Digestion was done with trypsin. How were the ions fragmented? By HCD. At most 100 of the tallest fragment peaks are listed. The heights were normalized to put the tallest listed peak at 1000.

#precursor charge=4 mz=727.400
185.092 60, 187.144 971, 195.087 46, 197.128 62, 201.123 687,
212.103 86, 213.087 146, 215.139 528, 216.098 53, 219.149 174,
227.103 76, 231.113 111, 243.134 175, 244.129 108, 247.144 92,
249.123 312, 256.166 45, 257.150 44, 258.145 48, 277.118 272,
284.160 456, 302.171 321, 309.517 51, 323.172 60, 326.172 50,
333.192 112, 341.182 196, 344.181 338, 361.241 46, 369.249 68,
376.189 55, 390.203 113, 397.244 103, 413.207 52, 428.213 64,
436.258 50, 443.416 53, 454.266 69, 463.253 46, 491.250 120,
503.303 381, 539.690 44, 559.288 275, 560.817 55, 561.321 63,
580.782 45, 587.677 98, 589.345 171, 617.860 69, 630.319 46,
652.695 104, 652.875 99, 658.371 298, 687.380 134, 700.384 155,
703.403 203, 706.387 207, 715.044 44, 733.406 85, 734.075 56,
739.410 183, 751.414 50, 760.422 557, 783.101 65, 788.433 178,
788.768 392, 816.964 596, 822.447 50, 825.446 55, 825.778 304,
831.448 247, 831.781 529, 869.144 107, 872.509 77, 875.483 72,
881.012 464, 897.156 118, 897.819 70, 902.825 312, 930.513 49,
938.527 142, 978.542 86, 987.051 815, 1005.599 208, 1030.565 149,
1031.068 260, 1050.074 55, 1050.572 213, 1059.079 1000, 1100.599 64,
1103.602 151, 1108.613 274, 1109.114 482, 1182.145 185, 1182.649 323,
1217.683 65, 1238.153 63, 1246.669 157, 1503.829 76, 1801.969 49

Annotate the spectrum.
y5 589.345; y8 +LFR 1005.599; y8++ 503.303; y9++ +D 560.817; y11++ +AI 652.875; y12++ +T 703.403; y13++ +N 760.422; y14++ +I 816.964; y15++ +K 881.012; y15+++ 587.677; y16++ +D 938.527; y17++ +P 987.051; y17+++ 658.371; y18++ +S 1030.565; y18+++ 687.380; y19++ +G 1059.079; y19+++ 706.387; y20++ +V 1108.613; y20+++ 739.410; y21++ +F 1182.145; y21+++ 788.433; y22++ +E 1246.669; y22+++ 831.448; y23+++ +I 869.144; y24+++ +T 902.825; b2 +SI 201.123; b3 +T 302.171; y7-NH3 875.483; y9-NH3 1103.602; y13-H2O++ 751.414; y17-NH3++ 978.542; y19-H2O++ 1050.074; y19-NH3++ 1050.572; y22-NH3++ 1238.153; b3-H2O 284.160; b4-H2O 397.244; internal SP 185.092; internal IT-CO 187.144; internal IT-H2O 197.128; internal PD 213.087; internal IT 215.139; internal NT 216.098; internal FV-CO 219.149; internal IE 243.134; internal DK 244.129; internal FV 247.144; internal EF-CO 249.123; internal EF 277.118; internal TIE-H2O 326.172; internal PDK 341.182; internal TIE 344.181; internal EFV 376.189; internal IEF 390.203; internal SPDK 428.213; internal PDKI 454.266; internal TIEF 491.250; y9++ isotope 561.321; y21+++ isotope 788.768; y22+++ isotope 831.781; y18++ isotope 1031.068; y20++ isotope 1109.114; y21++ isotope 1182.649

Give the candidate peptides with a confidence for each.
SITIEFVGSPDKINTAIDLFRPFGIR
P(correct): 99%